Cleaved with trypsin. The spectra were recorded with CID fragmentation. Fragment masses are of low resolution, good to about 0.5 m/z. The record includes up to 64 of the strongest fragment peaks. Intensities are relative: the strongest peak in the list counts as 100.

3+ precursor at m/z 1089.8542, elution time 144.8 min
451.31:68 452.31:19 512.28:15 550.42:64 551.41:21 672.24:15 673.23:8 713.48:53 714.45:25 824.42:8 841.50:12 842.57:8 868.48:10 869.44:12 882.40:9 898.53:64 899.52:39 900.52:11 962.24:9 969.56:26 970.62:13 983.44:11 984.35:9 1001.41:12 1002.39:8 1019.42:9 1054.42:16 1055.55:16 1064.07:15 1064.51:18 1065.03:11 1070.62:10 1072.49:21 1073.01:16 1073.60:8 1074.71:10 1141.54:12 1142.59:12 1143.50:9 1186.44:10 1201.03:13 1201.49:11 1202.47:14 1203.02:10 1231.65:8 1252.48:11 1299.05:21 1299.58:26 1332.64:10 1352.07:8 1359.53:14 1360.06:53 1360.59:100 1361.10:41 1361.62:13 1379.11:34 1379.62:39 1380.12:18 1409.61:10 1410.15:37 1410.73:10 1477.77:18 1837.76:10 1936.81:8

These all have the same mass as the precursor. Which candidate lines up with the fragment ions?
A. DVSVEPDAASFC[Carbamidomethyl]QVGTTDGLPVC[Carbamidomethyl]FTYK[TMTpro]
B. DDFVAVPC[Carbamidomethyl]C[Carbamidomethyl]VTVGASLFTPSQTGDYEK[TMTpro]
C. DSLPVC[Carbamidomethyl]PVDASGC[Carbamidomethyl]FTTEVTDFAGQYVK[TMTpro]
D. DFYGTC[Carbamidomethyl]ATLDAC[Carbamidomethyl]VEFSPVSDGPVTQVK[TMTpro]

C, i.e. DSLPVC[Carbamidomethyl]PVDASGC[Carbamidomethyl]FTTEVTDFAGQYVK[TMTpro]. Ion matches (b and y): 3 for A, 5 for B, 20 for C and 3 for D.

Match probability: 0.99
Peak labels:
- 451.31: y1
- 452.31: y1 iso1
- 512.28: b5
- 550.42: y2
- 551.41: y2 iso1
- 672.24: b6
- 673.23: b6 iso1
- 713.48: y3
- 714.45: y3 iso1
- 824.42: y4-17
- 841.50: y4
- 842.57: y4 iso1
- 868.48: b8
- 882.40: y13^2+
- 898.53: y5
- 899.52: y5 iso1
- 969.56: y6
- 970.62: y6 iso1
- 983.44: b9
- 1019.42: b19^2+
- 1054.42: b10
- 1064.51: y16^2+
- 1141.54: b11
- 1201.03: y19^2+
- 1231.65: y8
- 1299.05: y21^2+
- 1332.64: y9
- 1360.06: b25^2+
- 1379.11: y22^2+
- 1409.61: b26^2+